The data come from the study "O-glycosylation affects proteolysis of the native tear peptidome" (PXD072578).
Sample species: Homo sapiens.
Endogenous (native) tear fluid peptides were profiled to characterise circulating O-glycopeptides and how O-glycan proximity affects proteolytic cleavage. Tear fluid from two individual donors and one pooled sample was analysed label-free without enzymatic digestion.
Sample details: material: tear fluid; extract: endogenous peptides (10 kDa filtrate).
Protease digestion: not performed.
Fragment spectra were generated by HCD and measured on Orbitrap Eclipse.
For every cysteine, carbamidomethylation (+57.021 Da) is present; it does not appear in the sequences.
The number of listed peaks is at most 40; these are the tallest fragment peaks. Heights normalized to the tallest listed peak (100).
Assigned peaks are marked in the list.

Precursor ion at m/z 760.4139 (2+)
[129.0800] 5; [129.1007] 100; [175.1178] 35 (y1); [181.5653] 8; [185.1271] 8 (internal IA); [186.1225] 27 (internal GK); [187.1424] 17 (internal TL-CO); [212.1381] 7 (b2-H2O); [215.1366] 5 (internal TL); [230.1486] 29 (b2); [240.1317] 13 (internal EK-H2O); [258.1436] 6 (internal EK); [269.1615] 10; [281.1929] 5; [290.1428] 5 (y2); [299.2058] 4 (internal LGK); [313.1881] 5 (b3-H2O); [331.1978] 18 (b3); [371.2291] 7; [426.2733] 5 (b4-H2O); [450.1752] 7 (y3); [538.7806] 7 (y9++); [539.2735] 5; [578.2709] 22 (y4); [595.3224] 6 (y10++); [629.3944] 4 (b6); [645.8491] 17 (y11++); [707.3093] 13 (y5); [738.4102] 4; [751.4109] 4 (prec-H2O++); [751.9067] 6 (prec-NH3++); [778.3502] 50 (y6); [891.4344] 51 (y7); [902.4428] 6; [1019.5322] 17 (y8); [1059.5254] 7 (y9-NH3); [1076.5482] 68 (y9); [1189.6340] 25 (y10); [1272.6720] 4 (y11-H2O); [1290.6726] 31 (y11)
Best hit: TKTLGKIAEKCDR (99%)
Modifications: only the fixed ones
Precursor error: -3.7 ppm
Intensity explained: 78%
Source protein: Secretoglobin family 1D member 1 (SCGB1D1, O95968)
Protein positions: 78-90
Order not shown by the fragments: T1-K2